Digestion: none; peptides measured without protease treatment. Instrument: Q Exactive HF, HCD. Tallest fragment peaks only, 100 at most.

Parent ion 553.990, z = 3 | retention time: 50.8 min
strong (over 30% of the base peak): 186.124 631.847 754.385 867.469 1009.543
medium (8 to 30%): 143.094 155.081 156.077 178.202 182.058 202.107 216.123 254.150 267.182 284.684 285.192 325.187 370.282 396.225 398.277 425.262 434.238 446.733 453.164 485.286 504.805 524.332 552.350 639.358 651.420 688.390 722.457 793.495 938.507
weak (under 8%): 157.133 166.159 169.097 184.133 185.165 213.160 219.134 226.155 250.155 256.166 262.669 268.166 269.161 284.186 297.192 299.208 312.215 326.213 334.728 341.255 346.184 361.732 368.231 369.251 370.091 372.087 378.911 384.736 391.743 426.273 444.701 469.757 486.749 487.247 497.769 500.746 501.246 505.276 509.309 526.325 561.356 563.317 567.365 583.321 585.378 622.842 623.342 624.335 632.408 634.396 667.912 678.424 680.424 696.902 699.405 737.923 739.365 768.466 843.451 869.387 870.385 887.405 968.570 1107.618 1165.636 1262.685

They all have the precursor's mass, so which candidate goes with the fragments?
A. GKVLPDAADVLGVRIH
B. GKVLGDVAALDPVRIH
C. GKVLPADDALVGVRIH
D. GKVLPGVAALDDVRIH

GKVLPGVAALDDVRIH, listed as D. Looking at matched b and y ions, we get 17 for A, 12 for B, 18 for C and 28 for D.

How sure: confident, 99%
What each peak is: [(156.08, "y1"), (269.16, "y2"), (425.26, "y3"), (524.33, "y4"), (262.67, "y4++"), (639.36, "y5"), (754.39, "y6"), (867.47, "y7"), (434.24, "y7++"), (938.51, "y8"), (469.76, "y8++"), (1009.54, "y9"), (505.28, "y9++"), (1165.64, "y11"), (583.32, "y11++"), (1262.69, "y12"), (631.85, "y12++"), (688.39, "y13++"), (737.92, "y14++"), (186.12, "b2"), (285.19, "b3"), (398.28, "b4"), (552.35, "b6"), (651.42, "b7"), (326.21, "b7++"), (722.46, "b8"), (361.73, "b8++"), (793.50, "b9"), (622.84, "y12-H2O++"), (169.10, "b2-NH3"), (267.18, "b3-H2O"), (268.17, "b3-NH3"), (634.40, "b7-NH3"), (370.28, "a4"), (155.08, "internal PG"), (185.17, "internal VL-CO"), (213.16, "internal VL"), (254.15, "internal PGV"), (256.17, "internal AAL"), (325.19, "internal PGVA"), (341.26, "internal KVL"), (396.23, "internal PGVAA"), (509.31, "internal PGVAAL"), (623.34, "y12-H2O++ iso1")]